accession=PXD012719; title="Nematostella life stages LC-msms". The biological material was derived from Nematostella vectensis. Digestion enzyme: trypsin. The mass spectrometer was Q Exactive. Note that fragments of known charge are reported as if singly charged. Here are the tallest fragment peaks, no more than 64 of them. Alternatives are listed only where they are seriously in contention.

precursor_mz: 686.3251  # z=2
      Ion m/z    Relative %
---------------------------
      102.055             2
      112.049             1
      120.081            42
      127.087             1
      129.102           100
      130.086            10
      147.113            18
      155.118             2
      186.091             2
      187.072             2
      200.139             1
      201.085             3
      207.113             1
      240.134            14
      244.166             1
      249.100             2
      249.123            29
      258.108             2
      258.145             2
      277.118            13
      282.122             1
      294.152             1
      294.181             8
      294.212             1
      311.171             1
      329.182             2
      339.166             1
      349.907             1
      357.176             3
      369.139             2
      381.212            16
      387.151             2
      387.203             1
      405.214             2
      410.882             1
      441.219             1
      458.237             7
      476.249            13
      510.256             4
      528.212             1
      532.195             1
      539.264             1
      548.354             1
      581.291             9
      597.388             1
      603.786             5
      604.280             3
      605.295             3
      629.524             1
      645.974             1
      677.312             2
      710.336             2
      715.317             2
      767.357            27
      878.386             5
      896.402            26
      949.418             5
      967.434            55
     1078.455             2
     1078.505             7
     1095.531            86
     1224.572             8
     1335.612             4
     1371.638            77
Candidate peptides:
1. FEKAEGEAESFK, probability 99%
Modifications: none
Calculated mass: 1370.6354 Da
Mass error: +0.2 ppm
Explained intensity: 94%
Backbone bonds with an ion: 11 of 11
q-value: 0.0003
Organism: Nematostella vectensis
Precursor neutral mass: 1370.636 Da
Peak identities:
102.055,immonium E
120.081,immonium F
129.102,y1-H2O
130.086,y1-NH3
147.113,y1
187.072,internal-EG
200.139,internal-KA
201.085,internal-AE
240.134,internal-EK-H2O
249.123,a2
258.108,internal-AEG
258.145,internal-EK
277.118,b2
294.181,y2
311.171,internal-EKA-H2O
329.182,internal-EKA
381.212,y3
387.151,internal-AEGE
387.203,b3-H2O
405.214,b3
458.237,b4-H2O
476.249,b4
510.256,y4
539.264,y10-H2O++
581.291,y5
603.786,y11-H2O++
604.280,y11-NH3++
605.295,b5
677.312,prec-H2O++
710.336,y6
767.357,y7
878.386,y8-H2O
896.402,y8
949.418,y9-H2O
967.434,y9
1078.505,y10-NH3
1095.531,y10
1224.572,y11
1371.638,prec